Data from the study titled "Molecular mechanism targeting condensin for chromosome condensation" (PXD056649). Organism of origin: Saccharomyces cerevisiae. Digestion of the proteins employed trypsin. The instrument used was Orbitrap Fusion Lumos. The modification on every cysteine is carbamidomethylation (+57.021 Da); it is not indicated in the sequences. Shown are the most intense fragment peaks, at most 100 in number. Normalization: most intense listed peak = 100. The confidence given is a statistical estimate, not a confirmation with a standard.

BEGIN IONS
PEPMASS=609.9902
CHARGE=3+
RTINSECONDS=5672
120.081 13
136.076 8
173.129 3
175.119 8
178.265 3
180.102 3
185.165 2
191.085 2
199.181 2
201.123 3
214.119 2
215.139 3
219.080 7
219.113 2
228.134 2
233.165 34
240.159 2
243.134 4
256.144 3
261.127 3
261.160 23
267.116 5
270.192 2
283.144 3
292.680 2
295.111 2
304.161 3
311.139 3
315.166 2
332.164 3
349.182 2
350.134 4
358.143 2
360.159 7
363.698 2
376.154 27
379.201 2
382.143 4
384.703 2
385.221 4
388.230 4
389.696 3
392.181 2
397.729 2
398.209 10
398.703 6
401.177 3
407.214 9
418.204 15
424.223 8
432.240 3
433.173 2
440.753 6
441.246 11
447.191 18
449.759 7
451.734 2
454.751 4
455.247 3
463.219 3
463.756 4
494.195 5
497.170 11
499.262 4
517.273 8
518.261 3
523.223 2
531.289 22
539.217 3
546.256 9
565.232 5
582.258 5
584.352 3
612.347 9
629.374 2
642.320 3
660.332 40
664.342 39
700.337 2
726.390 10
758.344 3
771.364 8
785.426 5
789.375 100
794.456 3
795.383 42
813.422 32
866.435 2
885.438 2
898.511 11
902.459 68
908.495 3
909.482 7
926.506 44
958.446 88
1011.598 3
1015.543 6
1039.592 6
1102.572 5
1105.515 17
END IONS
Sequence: LRN[+0.9840]NLNSLIEEINER
Conf.: highly likely
Other candidates: LRNN[+0.9840]LNSLIEEINER - less likely
Positional isomers that this scan does not fully resolve.
Precursor mass error: +0.1 ppm | Explained intensity: 49% | Bond coverage: 13 of 14 | Order not fixed by the main ion series: L1-R2
Interpreted peaks, taking the likeliest candidate: {"int SL-CO": 173.13, "y1": 175.12, "int SL": 201.12, "int IE-CO": 215.14, "int NL": 228.13, "int IE": 243.13, "b2": 270.19, "y2": 304.16, "int LNS": 315.17, "b6^2": 363.70, "b3": 385.22, "b7-H2O^2": 398.21, "b7-NH3^2": 398.70, "y3-NH3": 401.18, "b7^2": 407.21, "y3": 418.20, "y7^2": 451.73, "b8-H2O^2": 454.75, "b8-NH3^2": 455.25, "b8^2": 463.76, "b4": 499.26, "y4": 531.29, "a5": 584.35, "b5": 612.35, "y5-H2O": 642.32, "y5": 660.33, "b6": 726.39, "y6-H2O": 771.36, "a7": 785.43, "y6": 789.38, "b7": 813.42, "y7-NH3": 885.44, "a8": 898.51, "y7": 902.46, "b8-H2O": 908.50, "b8-NH3": 909.48, "b8": 926.51, "a9": 1011.60, "y8": 1015.54, "b9": 1039.59, "y9": 1102.57}